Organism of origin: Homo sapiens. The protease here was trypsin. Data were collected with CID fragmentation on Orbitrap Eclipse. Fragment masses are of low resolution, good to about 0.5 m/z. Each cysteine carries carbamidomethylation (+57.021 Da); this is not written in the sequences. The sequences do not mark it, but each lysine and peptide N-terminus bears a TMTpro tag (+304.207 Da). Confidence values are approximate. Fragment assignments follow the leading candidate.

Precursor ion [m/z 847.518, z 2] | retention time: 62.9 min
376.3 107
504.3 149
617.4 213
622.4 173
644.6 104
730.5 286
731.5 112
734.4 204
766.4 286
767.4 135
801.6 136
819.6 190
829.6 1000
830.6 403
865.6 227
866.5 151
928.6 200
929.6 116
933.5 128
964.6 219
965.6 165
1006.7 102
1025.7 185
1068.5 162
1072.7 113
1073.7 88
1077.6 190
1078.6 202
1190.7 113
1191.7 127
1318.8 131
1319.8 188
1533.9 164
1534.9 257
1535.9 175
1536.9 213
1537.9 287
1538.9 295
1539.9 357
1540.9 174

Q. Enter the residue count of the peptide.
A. Residue count: 14.

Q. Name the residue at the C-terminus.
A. Arginine, written R.

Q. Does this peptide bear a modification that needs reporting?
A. Nope.

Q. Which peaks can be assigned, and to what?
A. y6 622.4; y8 766.4; y9 865.6; y10 964.6; y11 1077.6; y12 1190.7; y13 1318.8; b1 376.3; b2 504.3; b3 617.4; b4 730.5; b5 829.6; b6 928.6; b8 1072.7; a5 801.6; b4 13C 731.5; y8 13C 767.4; b5 13C 830.6; y9 13C 866.5; b6 13C 929.6; y10 13C 965.6; b8 13C 1073.7

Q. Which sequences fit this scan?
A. AQLLVVGSPGPVPR
Reliability: almost certain, 99%

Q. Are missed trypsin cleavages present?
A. No missed cleavages.

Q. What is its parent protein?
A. Neural cell adhesion molecule L1 (L1CAM, P32004), residues 604 to 617.